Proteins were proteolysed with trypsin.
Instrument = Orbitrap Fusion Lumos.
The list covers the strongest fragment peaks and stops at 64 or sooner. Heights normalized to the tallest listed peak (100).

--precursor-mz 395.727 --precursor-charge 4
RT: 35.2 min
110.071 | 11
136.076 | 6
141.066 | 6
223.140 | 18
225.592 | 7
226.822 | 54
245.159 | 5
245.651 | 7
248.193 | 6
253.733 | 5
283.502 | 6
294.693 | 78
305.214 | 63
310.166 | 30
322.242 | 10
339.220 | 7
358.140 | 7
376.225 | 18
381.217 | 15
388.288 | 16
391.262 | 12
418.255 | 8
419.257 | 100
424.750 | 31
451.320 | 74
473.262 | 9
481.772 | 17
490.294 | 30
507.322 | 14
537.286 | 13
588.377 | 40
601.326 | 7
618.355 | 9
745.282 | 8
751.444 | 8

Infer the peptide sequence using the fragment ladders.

Precursor (4+) at m/z 395.727: neutral mass 1578.879 Da.

Stepping through the y ions from the C-terminus, beginning from water plus a proton (19.018):
y1 451.320: +432.302 = K(+304.21)
y2 588.377: +137.057 = H
y3 751.444: +163.067 = Y
Subtract the last y ion from the whole peptide (MH+): 828.44 = a stretch that the mass alone does not identify

b ladder as read from the N-terminus, with a proton (1.007) as the base:
b1 419.257: +418.250 = N with the terminal +304.21
b2 490.294: +71.037 = A
b3 618.355: +128.061 = Q

Between the cleavages of b 618.355 and y 751.444, by the precursor mass: 211.09 = a mass that would fit N + P

These steps get as far as (tmtpro)-NAQ(211.09 Da)YHK(tmtpro), leaving the gaps open.

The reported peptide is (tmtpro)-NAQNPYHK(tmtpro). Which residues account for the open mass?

NP accounts for the 211.09 gap (calc. 211.096).
Calculated mass 1578.876 Da; observed 1578.879 Da.

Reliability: 0.99
Peak annotations: 110.071 imm. H, 136.076 imm. Y, 283.502 y4+++, 294.693 y2++, 305.214 intact tag, 376.225 y3++, 391.262 a1, 419.257 b1, 424.750 y4++, 451.320 y1, 473.262 b2-NH3, 481.772 y5++, 490.294 b2, 537.286 y6-NH3++, 588.377 y2, 601.326 b3-NH3, 618.355 b3, 751.444 y3